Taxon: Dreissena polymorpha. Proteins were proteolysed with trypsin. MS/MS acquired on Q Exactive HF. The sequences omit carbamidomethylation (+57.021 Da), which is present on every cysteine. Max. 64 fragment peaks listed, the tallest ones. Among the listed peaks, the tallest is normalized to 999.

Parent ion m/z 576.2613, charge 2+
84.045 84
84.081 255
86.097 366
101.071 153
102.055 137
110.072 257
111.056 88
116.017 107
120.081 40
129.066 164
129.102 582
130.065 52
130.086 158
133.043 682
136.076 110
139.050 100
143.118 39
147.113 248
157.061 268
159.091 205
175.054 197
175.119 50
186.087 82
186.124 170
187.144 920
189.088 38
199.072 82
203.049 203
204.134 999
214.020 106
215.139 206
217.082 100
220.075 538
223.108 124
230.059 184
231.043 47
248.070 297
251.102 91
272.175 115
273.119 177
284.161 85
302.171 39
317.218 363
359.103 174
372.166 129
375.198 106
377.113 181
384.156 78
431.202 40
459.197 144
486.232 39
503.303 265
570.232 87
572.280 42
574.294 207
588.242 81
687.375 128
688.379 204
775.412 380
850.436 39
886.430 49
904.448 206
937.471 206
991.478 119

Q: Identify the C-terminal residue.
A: That is lysine (K).

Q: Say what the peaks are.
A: Imm-E-18 84.045 | Imm-K-17 84.081 | Imm-L/I 86.097 | Imm-Q 101.071 | Imm-E 102.055 | y1-18 129.102 | y1-17 130.086 | a1 133.043 | y1 147.113 | Imm-W 159.091 | int GQ 186.087 | y2-18 186.124 | int SE-28 189.088 | int SE-18 199.072 | y2 204.134 | int SE 217.082 | a2 220.075 | b2-18 230.059 | b2 248.070 | int SGQ 273.119 | y3 317.218 | b3-18 359.103 | int GQW 372.166 | b3 377.113 | int SGQW 459.197 | y4 503.303 | y6 688.379 | y7 775.412 | y8-18 886.430 | y8 904.448 | y9 991.478

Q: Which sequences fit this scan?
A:
  CSESGQWIGK - 99%
Another precursor seems to contribute: TLSYIAQNNK, charge 2, m/z 576.31; its peaks: b2 215.139 | b3 302.171 | y3 375.198 | y5 574.294 | y6 687.375 | y7 850.436 | y8 937.471